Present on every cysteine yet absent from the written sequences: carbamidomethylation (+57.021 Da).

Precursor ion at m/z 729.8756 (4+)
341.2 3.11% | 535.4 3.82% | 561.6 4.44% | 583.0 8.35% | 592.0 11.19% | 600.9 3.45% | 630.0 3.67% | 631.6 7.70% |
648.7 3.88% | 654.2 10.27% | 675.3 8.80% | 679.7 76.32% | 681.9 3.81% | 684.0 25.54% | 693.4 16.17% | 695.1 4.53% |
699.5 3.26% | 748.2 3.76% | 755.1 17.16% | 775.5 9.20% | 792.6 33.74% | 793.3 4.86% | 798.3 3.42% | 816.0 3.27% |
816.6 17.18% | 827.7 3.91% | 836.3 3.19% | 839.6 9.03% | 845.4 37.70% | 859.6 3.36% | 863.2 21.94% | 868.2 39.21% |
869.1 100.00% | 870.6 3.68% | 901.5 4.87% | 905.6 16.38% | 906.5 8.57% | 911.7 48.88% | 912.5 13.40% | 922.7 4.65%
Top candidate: ALQASALNAWRGQQDNAGAATEEFIKR (very high)
PTMs: none | Theoretical neutral mass: 2915.4638 Da | Protein match: Fructose-bisphosphate aldolase (ALDOC, A0A3S5ZPB0) | Organism: Bos taurus | Observed mass: 2915.473 Da
Interpreted peaks:
341.2 3.11% <?> | 535.4 3.82% <?> | 561.6 4.44% <?> | 583.0 8.35% <?> | 592.0 11.19% <b11++> | 600.9 3.45% <?> | 630.0 3.67% <?> | 631.6 7.70% <?> |
648.7 3.88% <?> | 654.2 10.27% <y12++> | 675.3 8.80% <y5-NH3 or b13-H2O++> | 679.7 76.32% <?> | 681.9 3.81% <?> | 684.0 25.54% <?> | 693.4 16.17% <y18+++> | 695.1 4.53% <?> |
699.5 3.26% <?> | 748.2 3.76% <?> | 755.1 17.16% <y20+++> | 775.5 9.20% <y14++> | 792.6 33.74% <y21+++> | 793.3 4.86% <?> | 798.3 3.42% <?> | 816.0 3.27% <?> |
816.6 17.18% <?> | 827.7 3.91% <?> | 836.3 3.19% <?> | 839.6 9.03% <y15++> | 845.4 37.70% <y23+++> | 859.6 3.36% <?> | 863.2 21.94% <b16++> | 868.2 39.21% <y16++> |
869.1 100.00% <y24+++> | 870.6 3.68% <?> | 901.5 4.87% <?> | 905.6 16.38% <?> | 906.5 8.57% <?> | 911.7 48.88% <y25+++> | 912.5 13.40% <?> | 922.7 4.65% <?>

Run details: Source species: Bos taurus. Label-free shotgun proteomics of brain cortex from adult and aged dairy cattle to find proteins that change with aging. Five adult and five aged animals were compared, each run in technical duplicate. Conditions of this sample: material: brain cortex; health: healthy; treatment: adult (7-12 years). Peptides were produced with trypsin as the protease. Fragmentation: CID; instrument: LTQ Orbitrap. Fragment tolerance: 0.5 m/z.